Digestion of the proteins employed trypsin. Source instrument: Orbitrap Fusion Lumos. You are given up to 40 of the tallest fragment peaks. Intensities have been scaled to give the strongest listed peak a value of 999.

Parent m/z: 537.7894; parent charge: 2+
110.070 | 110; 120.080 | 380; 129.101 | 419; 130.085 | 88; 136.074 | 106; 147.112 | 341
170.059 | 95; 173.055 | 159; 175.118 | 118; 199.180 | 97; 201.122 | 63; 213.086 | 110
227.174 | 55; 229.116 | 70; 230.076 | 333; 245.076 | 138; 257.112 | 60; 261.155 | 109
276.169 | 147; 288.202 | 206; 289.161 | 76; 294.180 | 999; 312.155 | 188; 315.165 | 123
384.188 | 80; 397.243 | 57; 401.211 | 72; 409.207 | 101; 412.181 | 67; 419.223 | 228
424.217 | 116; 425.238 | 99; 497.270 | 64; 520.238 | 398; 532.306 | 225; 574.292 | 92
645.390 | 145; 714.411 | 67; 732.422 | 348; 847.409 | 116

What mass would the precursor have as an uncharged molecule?
Using (m/z − 1.00728) × 2, the mass is 1073.564 Da.

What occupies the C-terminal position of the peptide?
K, that is, lysine.

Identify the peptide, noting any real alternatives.
N[Deamidated]GGLSIIGTNK (98%)

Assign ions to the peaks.
y1-H2O 129.101
y1-NH3 130.085
y1 147.112
b2 173.055
b3 230.076
y2 261.155
int GGLS 315.165
y4-H2O 401.211
b5-H2O 412.181
y4 419.223
y5 532.306
y6 645.390
y7-H2O 714.411
y7 732.422

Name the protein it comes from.
Restriction modification system DNA specificity domain protein (Fjoh_4394, A5FBL2), residues 140 to 150.

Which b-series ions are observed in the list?
b2 and b3.

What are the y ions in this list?
y1, y2, y4, y5, y6 and y7.

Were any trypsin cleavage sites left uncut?
None were missed.